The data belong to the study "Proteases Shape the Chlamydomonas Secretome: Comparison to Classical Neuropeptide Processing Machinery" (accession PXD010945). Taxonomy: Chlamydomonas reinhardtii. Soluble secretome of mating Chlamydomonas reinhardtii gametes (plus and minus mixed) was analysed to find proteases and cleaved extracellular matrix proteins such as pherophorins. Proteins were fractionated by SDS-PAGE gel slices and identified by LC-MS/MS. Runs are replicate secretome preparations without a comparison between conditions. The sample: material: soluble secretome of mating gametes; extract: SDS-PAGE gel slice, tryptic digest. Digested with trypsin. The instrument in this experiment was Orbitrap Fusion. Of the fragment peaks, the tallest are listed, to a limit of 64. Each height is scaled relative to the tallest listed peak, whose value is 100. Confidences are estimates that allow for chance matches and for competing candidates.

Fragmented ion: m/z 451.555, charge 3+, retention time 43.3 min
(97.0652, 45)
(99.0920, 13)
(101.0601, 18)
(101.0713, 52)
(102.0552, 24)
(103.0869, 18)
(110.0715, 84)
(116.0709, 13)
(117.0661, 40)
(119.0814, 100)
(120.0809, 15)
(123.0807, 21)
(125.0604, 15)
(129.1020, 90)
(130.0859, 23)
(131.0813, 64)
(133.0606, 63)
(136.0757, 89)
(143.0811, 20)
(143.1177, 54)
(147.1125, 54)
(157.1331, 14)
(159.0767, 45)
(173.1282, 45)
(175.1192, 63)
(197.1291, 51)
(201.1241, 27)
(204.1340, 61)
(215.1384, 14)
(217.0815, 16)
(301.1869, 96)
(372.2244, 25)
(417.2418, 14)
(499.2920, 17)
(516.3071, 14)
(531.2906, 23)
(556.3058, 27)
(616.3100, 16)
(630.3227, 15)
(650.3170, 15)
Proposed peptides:
  KGEALGM[Oxidation]DYAPGK (secure)
Molecular formula: C58H93N15O20S | Calculated monoisotopic mass: 1351.6442 Da | Intensity explained: 34% | Backbone bonds with an ion: 7 of 12 | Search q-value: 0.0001 | Species: Chlamydomonas reinhardtii | Neutral mass: 1351.643 Da | Order taken from the database: K1-L5, D8-Y9
Marked peaks:
102.0552,Imm-E
129.1020,y1-18
130.0859,y1-17
136.0757,Imm-Y
147.1125,y1
204.1340,y2
301.1869,y3
372.2244,y4
499.2920,b5
556.3058,b6
650.3170,y6